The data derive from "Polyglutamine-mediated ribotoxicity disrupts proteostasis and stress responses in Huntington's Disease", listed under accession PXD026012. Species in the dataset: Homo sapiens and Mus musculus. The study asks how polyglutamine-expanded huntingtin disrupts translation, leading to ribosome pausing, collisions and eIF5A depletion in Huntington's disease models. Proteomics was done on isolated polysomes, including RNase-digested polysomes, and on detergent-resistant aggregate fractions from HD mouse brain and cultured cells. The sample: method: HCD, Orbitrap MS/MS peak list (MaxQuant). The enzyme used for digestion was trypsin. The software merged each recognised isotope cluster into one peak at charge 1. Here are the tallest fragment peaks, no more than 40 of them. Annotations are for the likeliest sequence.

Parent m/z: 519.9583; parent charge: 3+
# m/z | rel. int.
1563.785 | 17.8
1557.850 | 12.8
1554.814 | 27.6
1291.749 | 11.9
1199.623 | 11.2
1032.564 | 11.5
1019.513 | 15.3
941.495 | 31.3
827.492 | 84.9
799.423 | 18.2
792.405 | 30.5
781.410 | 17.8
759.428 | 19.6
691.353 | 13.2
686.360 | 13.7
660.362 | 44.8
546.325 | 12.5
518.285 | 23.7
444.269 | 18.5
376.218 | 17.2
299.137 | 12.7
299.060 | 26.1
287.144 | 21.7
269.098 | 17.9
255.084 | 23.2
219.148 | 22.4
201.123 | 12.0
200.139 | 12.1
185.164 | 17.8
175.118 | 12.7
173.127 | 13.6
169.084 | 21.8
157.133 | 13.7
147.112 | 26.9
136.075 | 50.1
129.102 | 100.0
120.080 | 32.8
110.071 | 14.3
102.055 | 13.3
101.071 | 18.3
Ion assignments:
129.10,y1-18
660.36,y7
147.11,y1
759.43,y8
101.07,immonium Q
799.42,b8
781.41,b8-18
376.22,y4
1557.85,precursor
546.33,y6
200.14,y2-18
201.12,y2-17
Likeliest peptide: VKASTPSQVNGITGAK (90%)
Mods: none
Molecular formula: C66H116N20O23
Error: +0.5 ppm
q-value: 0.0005
Species: Mus musculus
Observed mass: 1556.853 Da